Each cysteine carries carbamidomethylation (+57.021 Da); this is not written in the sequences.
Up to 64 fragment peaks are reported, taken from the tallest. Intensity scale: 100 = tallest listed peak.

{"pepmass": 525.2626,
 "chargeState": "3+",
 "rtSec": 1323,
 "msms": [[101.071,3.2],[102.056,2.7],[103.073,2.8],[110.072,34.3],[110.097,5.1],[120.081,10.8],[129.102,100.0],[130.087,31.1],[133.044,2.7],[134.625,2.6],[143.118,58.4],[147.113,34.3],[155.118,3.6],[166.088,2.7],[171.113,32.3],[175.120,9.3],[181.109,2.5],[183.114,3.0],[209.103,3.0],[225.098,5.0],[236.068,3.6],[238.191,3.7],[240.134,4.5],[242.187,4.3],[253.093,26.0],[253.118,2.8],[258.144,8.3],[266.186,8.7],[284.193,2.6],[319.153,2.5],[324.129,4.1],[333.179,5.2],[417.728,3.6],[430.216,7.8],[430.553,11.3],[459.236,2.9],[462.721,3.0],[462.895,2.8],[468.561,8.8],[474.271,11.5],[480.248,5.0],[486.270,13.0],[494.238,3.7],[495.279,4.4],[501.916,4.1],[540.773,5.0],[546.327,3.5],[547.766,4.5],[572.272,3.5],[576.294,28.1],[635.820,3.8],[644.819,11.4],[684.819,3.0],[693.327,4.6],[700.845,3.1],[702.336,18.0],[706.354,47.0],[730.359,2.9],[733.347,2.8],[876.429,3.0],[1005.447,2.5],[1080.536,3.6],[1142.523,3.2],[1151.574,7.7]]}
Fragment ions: 129.102 = y1-H2O, 143.118 = a2, 110.072 = immonium H, 147.113 = y1, 171.113 = b2, 130.087 = y1-NH3, 576.294 = y10²⁺, 253.093 = int(DH), 702.336 = y12²⁺, 644.819 = y11²⁺, 430.553 = y11³⁺ iso1, 120.081 = immonium F, 468.561 = y12³⁺, 258.144 = a3, 430.216 = y11³⁺, 1151.574 = y10, 333.179 = y3, 225.098 = int(DH-CO), 540.773 = y9²⁺, 480.248 = y4, 693.327 = y12-H2O²⁺, 547.766 = b10²⁺, 324.129 = int(DHA), 635.820 = y11-H2O²⁺, 494.238 = b5, 1080.536 = y9, 101.071 = immonium Q, 209.103 = int(HA), 102.056 = immonium E, 181.109 = int(HA-CO)
Assignment: AVDHATNRTQFGEK [0.99]
Monoisotopic mass: 1572.7645 Da
Error: +1.0 ppm
Explained intensity: 72%
Backbone bonds with an ion: 7 of 13
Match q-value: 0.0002
Protein: Very long-chain specific acyl-CoA dehydrogenase, mitochondrial (ACADVL, P49748)
Protein positions: 359-372
Order not shown by the fragments: A1-V2, T6-Q10, G12-E13

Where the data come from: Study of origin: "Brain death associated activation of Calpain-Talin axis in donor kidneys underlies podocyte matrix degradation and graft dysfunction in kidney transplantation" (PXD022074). The biological source of the sample is Homo sapiens. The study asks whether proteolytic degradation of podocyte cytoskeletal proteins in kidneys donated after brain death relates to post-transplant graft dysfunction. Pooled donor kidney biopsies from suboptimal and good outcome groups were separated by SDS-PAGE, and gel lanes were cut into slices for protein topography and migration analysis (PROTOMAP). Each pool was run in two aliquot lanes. The protein sample was treated with trypsin for digestion. Spectrometer: Q Exactive HF.